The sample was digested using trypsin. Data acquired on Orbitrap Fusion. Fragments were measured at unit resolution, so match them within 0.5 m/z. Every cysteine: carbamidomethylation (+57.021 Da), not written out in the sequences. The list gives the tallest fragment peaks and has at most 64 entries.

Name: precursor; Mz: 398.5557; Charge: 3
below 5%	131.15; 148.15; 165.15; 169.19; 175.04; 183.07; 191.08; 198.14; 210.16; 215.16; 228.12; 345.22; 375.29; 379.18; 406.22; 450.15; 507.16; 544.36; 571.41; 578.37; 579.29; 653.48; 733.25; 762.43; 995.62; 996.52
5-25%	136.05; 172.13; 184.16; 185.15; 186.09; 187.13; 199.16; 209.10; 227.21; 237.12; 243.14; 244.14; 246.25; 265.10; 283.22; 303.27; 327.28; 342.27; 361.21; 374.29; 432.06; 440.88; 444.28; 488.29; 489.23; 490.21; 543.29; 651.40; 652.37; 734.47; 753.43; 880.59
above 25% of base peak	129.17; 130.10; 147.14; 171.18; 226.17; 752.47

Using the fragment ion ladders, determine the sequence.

Precursor record: m/z 398.5557 | charge 3+ | neutral mass 1192.645 Da.

y series (read from the C-terminus; start 19.018, water plus a proton):
y1 147.14: +128.12 = K/Q
y2 246.25: +99.11 = V
y3 303.27: +57.02 = G
y4 374.29: +71.02 = A
y5 488.29: +114.00 = N
y6 651.40: +163.11 = Y
y7 752.47: +101.07 = T
y8 880.59: +128.12 = K/Q
y9 995.62: +115.03 = D
Taking the last y ion from MH+ leaves 198.03 = a gap that fits P + T, or V + V (order open)

b series, N-terminal end first, starting from the mass of a proton (1.007):
b2 199.16: +198.15 = a gap that fits P + T, or V + V (order open)
b? 543.29: +344.13 = an open gap

These steps get as far as (198.15 Da)D(K/Q)TYNAGV(K/Q), leaving the gaps open.

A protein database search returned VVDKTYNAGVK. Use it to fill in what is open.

VV weighs 198.137, for the gap of 198.15.
Peptide mass: 1192.645 Da (calculated).

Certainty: firm, 99%
Fragment matches: 129.17 [y1-H2O]; 136.05 [imm. Y]; 147.14 [y1]; 171.18 [a2]; 199.16 [b2]; 246.25 [y2]; 303.27 [y3]; 374.29 [y4]; 375.29 [y4 13C]; 440.88 [y8 2+]; 488.29 [y5]; 543.29 [b5]; 651.40 [y6]; 652.37 [y6 13C]; 734.47 [y7-H2O]; 752.47 [y7]; 880.59 [y8]; 995.62 [y9]